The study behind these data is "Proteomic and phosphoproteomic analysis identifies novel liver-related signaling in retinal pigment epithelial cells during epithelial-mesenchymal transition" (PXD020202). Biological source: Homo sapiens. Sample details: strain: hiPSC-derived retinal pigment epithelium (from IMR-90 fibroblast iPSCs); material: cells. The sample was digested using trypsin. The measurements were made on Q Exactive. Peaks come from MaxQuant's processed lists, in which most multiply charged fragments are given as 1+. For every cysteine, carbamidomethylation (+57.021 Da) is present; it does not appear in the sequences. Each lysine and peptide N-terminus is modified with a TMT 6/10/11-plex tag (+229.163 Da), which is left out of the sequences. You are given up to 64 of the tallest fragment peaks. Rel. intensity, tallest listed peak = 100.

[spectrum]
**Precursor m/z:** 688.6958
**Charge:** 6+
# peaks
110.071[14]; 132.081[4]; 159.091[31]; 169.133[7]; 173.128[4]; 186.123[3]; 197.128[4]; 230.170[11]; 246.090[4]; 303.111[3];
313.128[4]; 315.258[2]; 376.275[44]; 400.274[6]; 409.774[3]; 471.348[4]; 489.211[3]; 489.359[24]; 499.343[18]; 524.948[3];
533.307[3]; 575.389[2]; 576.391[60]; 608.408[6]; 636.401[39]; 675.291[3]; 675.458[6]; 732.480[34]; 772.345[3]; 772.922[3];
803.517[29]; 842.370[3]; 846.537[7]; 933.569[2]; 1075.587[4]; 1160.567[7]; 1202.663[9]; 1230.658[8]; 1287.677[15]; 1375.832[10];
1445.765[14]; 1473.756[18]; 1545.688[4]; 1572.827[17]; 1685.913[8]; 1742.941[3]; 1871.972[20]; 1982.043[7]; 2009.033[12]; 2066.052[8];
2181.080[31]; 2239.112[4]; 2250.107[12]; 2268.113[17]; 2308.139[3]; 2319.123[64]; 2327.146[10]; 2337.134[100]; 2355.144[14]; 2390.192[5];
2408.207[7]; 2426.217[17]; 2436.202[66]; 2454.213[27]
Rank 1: LGVHPLSCHGWVLGEHGDSSVPVWSGMNVAGVSLK (almost certain, 99%)
Mods: only the fixed ones | Elemental formula: C179[13C]8H290N48[15N]2O51S2 | Monoisotopic mass: 4126.1287 Da | Mass error: +0.6 ppm | Share of listed intensity explained: 84% | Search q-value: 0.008 | From protein: L-lactate dehydrogenase A chain (LDHA, P00338) | Species: Homo sapiens | Neutral mass: 4126.131 Da
Explained peaks: 110.071 is H immonium; 159.091 is W immonium; 169.133 is VP-CO internal; 197.128 is VP internal; 230.170 is cleaved tag; 246.090 is MN internal; 303.111 is GMN internal; 315.258 is a1; 376.275 is y1; 400.274 is b2; 471.348 is a3; 489.359 is y2; 499.343 is b3; 524.948 is b12+++; 576.391 is y3; 608.408 is a4; 636.401 is b4; 675.458 is y4; 732.480 is y5; 803.517 is y6; 846.537 is b6; 933.569 is b7; 1075.587 is b8-H2O; 1202.663 is a9; 1230.658 is b9; 1287.677 is b10; 1445.765 is a11; 1473.756 is b11; 1572.827 is b12; 1685.913 is b13; 1742.941 is b14; 1871.972 is b15; 2009.033 is b16; 2066.052 is b17; 2181.080 is b18; 2250.107 is b19-H2O; 2268.113 is b19; 2327.146 is a20; 2337.134 is b20-H2O; 2355.144 is b20; 2426.217 is a21; 2436.202 is b21-H2O; 2454.213 is b21